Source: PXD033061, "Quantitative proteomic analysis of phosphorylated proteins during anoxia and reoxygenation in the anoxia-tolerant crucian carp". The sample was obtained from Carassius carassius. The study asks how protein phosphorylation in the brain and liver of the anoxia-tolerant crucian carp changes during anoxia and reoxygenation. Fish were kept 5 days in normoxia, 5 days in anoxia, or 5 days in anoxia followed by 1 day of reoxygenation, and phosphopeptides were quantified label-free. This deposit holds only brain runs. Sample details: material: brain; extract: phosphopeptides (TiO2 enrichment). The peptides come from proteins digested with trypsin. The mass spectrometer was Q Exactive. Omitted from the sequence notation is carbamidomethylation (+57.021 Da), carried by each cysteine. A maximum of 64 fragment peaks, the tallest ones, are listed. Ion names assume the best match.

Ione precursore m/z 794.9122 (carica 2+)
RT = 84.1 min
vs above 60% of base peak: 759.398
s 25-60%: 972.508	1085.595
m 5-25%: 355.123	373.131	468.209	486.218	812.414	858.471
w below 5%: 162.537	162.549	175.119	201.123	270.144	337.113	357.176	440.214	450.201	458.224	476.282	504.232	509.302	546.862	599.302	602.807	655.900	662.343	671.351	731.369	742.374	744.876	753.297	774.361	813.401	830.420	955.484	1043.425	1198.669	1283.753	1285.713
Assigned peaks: y1 +R 175.119 | y4 +STL 476.282 | y6 +GE 662.343 | y7 +P 759.398 | y8 +V 858.471 | y9 +N 972.508 | y10 +L 1085.595 | y11 +I 1198.669 | y12 +S 1285.713 | b5 504.232 | b7 +LN 731.369 | b8 +V 830.420 | y7-NH3 742.374 | y9-NH3 955.484 | b4-H2O 373.131 | b5-H2O 486.218 | b6-H2O 599.302 | b8-H2O 812.414 | b8-NH3 813.401 | int. SI 201.123
Ranking:
#1 ESSSILNVPGESTLR (99%)
Modifications: none | Formula: C66H113N19O26 | Calculated monoisotopic mass: 1587.8104 Da | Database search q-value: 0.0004 | Order not fixed by the main ion series: E1-S3, G10-E11, S12-L14